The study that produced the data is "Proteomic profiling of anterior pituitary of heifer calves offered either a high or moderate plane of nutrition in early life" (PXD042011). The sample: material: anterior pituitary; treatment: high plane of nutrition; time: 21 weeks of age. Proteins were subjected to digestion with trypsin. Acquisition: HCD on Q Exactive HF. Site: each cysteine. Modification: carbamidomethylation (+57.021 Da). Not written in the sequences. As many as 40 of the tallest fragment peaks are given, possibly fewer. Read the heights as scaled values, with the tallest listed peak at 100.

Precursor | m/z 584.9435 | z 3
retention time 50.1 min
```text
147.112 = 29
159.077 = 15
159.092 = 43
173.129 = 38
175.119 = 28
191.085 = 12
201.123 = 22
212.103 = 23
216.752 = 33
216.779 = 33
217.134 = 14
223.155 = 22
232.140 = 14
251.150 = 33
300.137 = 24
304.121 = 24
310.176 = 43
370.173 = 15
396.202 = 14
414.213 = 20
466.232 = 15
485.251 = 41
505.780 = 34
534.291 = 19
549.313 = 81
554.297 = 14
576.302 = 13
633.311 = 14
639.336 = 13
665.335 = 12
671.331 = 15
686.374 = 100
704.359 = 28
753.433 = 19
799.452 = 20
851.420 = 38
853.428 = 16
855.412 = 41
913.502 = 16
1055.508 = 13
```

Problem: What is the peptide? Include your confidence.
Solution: {"HLYAWNDGNQMIYK": "99%"}

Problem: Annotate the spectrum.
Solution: 147.11 y1, 159.09 Imm-W, 223.16 a2, 251.15 b2, 310.18 y2, 396.20 b3-H2O, 414.21 b3, 485.25 b4, 554.30 y4, 665.34 y5-NH3, 671.33 b5, 853.43 y7

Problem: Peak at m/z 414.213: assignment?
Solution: You are looking at b3 at m/z 414.213, which corresponds to the first 3 residues (HLY), charge 1+.

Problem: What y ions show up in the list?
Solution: y1, y2, y4 and y7.